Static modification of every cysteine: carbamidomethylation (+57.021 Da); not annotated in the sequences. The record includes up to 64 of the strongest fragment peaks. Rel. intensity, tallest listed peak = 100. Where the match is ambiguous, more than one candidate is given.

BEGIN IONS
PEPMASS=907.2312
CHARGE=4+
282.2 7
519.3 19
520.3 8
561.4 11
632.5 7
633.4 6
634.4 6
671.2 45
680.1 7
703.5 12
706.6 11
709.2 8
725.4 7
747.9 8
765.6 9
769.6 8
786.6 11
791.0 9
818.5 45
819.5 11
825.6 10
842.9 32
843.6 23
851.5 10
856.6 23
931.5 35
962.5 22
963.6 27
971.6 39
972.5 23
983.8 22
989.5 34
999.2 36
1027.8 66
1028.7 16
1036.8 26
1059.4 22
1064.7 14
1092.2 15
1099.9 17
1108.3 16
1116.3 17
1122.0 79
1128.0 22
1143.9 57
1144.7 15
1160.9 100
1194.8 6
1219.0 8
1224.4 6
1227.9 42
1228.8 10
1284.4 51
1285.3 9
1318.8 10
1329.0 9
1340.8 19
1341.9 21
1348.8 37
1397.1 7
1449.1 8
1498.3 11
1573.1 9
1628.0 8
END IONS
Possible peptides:
- DFVNALPTLPDSKEVESVICAPAIQLDALTTAVK (confidence 0.90)
Theoretical neutral mass: 3624.8961 Da
Mass error: -0.1 ppm
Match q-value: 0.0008
Neutral mass: 3624.896 Da
Residues the ladder does not order: D1-F2, V3-L6, P7-V18, P22-A23, T30-K34
Ions assigned: 519.3 is y5+ | 520.3 is y5+ M+1 | 632.5 is y6+ | 703.5 is y7+ | 706.6 is y14++ | 786.6 is y15++ | 818.5 is y8+ | 819.5 is y8+ M+1 | 842.9 is y16++ | 931.5 is y9+ | 962.5 is b18-H2O++ | 971.6 is b18++ | 989.5 is y28+++ | 1108.3 is b20++ | 1122.0 is y32+++ | 1143.9 is b21++ | 1227.9 is b23++ | 1284.4 is b24++ | 1340.8 is y13+

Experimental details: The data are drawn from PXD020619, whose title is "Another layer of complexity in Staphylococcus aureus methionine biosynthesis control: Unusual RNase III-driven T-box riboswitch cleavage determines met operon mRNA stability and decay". The sample was sourced from Staphylococcus aureus subsp. aureus str. Newman. Conditions of this sample: strain: Newman; material: cells; medium: chemically defined medium without methionine; treatment: methionine addition after methionine deprivation; dose: 10 mM methionine. Proteins were digested with trypsin. Low-resolution MS/MS; allow 0.5 m/z on fragment masses.